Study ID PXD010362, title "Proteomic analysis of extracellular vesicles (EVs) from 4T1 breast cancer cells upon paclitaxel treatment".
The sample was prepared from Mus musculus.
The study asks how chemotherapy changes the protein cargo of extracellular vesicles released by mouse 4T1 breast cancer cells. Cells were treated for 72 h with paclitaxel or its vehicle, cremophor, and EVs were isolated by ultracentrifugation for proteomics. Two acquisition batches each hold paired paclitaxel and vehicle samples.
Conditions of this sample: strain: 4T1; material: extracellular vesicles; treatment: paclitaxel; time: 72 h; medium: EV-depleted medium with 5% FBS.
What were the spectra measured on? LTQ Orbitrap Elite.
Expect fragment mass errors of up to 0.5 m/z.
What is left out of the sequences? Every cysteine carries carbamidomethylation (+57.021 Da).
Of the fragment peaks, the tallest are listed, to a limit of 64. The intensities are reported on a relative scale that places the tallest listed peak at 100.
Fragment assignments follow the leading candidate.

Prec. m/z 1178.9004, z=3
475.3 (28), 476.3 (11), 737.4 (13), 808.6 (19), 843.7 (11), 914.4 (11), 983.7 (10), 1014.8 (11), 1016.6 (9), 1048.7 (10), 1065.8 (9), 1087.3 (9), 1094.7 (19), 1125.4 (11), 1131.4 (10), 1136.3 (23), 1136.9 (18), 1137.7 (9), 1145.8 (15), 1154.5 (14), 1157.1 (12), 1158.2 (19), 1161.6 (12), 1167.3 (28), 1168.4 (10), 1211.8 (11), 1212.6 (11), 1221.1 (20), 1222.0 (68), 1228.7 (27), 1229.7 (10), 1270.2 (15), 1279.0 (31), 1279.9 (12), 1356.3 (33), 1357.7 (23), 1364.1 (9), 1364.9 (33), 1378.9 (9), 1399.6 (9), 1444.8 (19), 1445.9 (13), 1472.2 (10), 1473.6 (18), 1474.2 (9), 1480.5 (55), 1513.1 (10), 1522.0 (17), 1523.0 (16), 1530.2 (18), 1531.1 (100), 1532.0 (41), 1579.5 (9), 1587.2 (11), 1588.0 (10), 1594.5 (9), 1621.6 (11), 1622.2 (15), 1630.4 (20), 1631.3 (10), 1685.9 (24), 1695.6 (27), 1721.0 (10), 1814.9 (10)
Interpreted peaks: y4 = 475.3 | y6 +FD = 737.4 | y7 +A = 808.6 | y9 +QE = 1065.8 | y10 +Y = 1228.7 | y15 = 1685.9 | y15 2+ = 843.7 | y16 +E = 1814.9 | y21 2+ = 1221.1 | y22 2+ +D = 1279.0 | y24 2+ +GD = 1364.9 | y25 2+ +C = 1444.8 | y26 2+ +A = 1480.5 | y28 2+ +EV = 1594.5 | b10 = 1094.7 | b12 +RK = 1378.9 | b15 +QTI = 1721.0 | b21 2+ = 1154.5 | b24 2+ +YQE = 1364.1 | b25 2+ +A = 1399.6 | b26 2+ +F = 1473.6 | b27 2+ +D = 1531.1 | b28 2+ +I = 1587.2 | y4 13C = 476.3 | y10 13C = 1229.7
Matches: {"YLAEVACGDDRKQTIENSQGAYQEAFDISKK": 0.99}
Mods: only the fixed ones; Calculated mass: 3533.6733 Da; Explained intensity: 45%; Cleavages seen: 16 of 30; Protein match: 14-3-3 protein theta (Ywhaq, P68254); Location: 128-158; Species: Mus musculus